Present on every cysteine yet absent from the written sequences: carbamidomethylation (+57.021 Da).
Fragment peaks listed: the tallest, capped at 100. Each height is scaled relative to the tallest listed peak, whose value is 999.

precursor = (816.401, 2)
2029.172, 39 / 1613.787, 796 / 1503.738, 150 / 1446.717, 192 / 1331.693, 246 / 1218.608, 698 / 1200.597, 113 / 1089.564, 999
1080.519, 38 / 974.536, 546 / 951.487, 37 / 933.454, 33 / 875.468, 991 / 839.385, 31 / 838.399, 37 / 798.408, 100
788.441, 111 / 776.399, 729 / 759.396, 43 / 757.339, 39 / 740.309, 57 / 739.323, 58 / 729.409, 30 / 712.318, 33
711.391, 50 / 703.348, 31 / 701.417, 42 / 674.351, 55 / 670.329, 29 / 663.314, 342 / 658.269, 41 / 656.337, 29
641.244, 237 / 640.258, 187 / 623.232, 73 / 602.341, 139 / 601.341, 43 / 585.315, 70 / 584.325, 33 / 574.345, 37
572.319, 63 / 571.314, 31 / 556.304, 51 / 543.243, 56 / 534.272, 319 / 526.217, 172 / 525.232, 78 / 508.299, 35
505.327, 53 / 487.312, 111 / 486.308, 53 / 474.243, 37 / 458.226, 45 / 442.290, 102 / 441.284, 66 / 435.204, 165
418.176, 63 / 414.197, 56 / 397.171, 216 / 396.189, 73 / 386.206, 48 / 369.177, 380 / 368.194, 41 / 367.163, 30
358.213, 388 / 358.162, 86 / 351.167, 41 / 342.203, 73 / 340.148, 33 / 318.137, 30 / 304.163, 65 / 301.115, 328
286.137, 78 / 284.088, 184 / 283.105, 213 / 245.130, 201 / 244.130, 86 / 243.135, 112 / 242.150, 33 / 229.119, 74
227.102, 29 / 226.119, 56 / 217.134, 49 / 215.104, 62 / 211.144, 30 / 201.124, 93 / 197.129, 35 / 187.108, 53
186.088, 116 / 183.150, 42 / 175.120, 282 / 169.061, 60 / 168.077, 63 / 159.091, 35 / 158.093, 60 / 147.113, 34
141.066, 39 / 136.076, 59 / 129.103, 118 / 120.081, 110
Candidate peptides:
1) QGDLEDVVLEVMER: firm
Formula: C68H114N18O26S; Calculated monoisotopic mass: 1630.7872 Da; Protein: Zinc ribbon domain protein (SRIMR7_28885, A0ABY3Z781); Protein positions: 93-106; Measured neutral mass: 1630.787 Da
Peak identities:
1089.564 → y9
875.468 → y7
776.399 → y6
1218.608 → y10
974.536 → y8
663.314 → y5
301.115 → b3
534.272 → y4
175.120 → y1
1331.693 → y11
641.244 → b6-NH3
397.171 → b4-NH3
283.105 → b3-H2O
1446.717 → y12
640.258 → b6-H2O
284.088 → b3-NH3
526.217 → b5-NH3
435.204 → y3
1503.738 → y13
186.088 → b2
1200.597 → y10-H2O
243.135 → int LE
201.124 → int DL-CO
358.162 → int DLE
525.232 → b5-H2O
229.119 → int DL
396.189 → b4-H2O
342.203 → int VLE
304.163 → y2
168.077 → b2-H2O
418.176 → y3-NH3
215.104 → int DV
169.061 → b2-NH3
158.093 → a2
739.323 → b7-H2O
740.309 → b7-NH3
414.197 → b4
543.243 → b5
187.108 → int DV-CO
386.206 → a4
658.269 → b6
757.339 → b7
1080.519 → b10-H2O
838.399 → b8-H2O
951.487 → b9-H2O
839.385 → b8-NH3

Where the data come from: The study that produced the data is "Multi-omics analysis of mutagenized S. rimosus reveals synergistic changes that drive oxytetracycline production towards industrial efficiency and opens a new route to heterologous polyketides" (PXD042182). Sample species: Streptomyces rimosus subsp. rimosus. The protein sample was treated with trypsin for digestion. Mass spectrometer used: Q Exactive HF. Charge deconvolution was applied to those fragments whose charge was readable.